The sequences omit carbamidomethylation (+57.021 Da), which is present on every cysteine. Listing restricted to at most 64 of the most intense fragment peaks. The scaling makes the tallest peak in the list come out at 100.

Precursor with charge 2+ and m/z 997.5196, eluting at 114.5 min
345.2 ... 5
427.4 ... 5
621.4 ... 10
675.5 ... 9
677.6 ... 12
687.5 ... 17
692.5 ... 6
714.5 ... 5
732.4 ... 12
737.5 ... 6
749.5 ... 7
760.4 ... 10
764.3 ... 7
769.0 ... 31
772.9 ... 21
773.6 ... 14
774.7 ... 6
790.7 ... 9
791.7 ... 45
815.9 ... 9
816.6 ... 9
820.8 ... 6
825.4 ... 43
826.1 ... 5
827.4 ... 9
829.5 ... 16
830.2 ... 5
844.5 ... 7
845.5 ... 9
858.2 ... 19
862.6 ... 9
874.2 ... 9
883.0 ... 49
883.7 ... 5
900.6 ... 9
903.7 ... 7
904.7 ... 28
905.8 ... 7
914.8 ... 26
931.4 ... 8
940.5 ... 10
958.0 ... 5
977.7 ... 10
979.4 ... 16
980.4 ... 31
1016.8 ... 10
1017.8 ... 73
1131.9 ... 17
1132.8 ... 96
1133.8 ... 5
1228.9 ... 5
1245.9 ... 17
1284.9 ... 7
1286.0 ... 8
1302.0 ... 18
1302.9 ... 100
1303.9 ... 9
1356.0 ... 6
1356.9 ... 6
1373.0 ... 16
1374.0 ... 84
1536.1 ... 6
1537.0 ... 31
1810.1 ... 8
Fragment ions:
| m/z | ion |
|---|---|
| 427.4 | y3 |
| 677.6 | y5 |
| 791.7 | y6 |
| 904.7 | y7 |
| 1017.8 | y8 |
| 1132.8 | y9 |
| 1245.9 | y10 |
| 1302.9 | y11 |
| 1374.0 | y12 |
| 687.5 | y12^2+ |
| 1537.0 | y13 |
| 769.0 | y13^2+ |
| 825.4 | y14^2+ |
| 883.0 | y15^2+ |
| 940.5 | y16^2+ |
| 345.2 | b3 |
| 621.4 | b5 |
| 692.5 | b6 |
| 749.5 | b7 |
| 862.6 | b8 |
| 977.7 | b9 |
| 1810.1 | b16 |
| 773.6 | y6-H2O |
| 1228.9 | y10-NH3 |
| 1284.9 | y11-H2O |
| 1286.0 | y11-NH3 |
| 1356.0 | y12-H2O |
| 874.2 | y15-H2O^2+ |
| 675.5 | b6-NH3 |
| 732.4 | b7-NH3 |
| 844.5 | b8-H2O |
| 845.5 | b8-NH3 |
| 905.8 | y7 M+1 |
| 1133.8 | y9 M+1 |
| 1303.9 | y11 M+1 |
Peptide call: NDDLYAGIDLINNK(+8)LER(+10)
Certainty: confident
Monoisotopic mass: 1993.0235 Da | Precursor mass error: +0.6 ppm | Intensity explained: 72% | Source protein: Ribosome hibernation promotion factor (hpf, Q99VM3) | Position in protein: 71-87 | Species: Staphylococcus aureus | Measured neutral mass: 1993.025 Da | Order not fixed by the main ion series: N13-K14, L15-E16

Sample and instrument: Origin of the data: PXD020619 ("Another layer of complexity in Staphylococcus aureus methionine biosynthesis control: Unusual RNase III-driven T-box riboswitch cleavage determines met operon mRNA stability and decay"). The sample was obtained from Staphylococcus aureus subsp. aureus str. Newman. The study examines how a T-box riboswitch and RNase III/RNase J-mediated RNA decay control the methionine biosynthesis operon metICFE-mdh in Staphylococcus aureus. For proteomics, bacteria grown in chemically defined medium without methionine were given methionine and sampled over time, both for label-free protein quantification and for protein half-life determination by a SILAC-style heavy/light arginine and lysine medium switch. Protein cleavage by trypsin. Fragmentation was done with CID. Fragment m/z values are accurate only to about 0.5.